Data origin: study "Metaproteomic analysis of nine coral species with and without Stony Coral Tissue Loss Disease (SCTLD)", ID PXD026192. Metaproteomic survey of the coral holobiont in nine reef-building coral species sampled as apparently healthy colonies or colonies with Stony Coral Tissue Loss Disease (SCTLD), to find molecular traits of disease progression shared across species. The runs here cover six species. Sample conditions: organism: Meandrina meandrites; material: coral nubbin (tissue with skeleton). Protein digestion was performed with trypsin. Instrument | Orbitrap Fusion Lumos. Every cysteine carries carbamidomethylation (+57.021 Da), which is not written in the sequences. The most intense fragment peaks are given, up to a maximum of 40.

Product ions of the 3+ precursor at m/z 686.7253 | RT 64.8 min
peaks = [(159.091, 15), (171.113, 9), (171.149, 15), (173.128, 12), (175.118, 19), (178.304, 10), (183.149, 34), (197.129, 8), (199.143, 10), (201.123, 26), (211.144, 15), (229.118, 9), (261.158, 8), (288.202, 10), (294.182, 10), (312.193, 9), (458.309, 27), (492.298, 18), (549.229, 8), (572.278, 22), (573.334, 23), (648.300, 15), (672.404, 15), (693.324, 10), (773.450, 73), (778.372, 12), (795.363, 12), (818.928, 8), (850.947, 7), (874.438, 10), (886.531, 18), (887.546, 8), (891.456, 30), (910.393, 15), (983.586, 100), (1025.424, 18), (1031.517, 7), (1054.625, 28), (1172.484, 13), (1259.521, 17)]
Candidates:
1. VVSQYSNLLAPITVDAVLR, probability 99%
Chemical formula: C93H156N24O28
Theoretical neutral mass: 2057.1521 Da
Backbone bonds with an ion: 12 of 18
Precursor neutral mass: 2057.154 Da
Order not shown by the fragments: S3-N7, A16-V17
Fragment assignments: 983.586 y9; 773.450 y7; 183.149 PI-CO internal; 891.456 b8; 1054.625 y10; 458.309 y4; 201.123 TV internal; 573.334 y5; 175.118 y1; 886.531 y8; 492.298 y9 2+; 211.144 PI internal; 672.404 y6; 171.149 a2; 173.128 TV-CO internal; 778.372 b7; 199.143 b2; 288.202 y2; 294.182 PIT-H2O internal; 312.193 PIT internal; 171.113 AV internal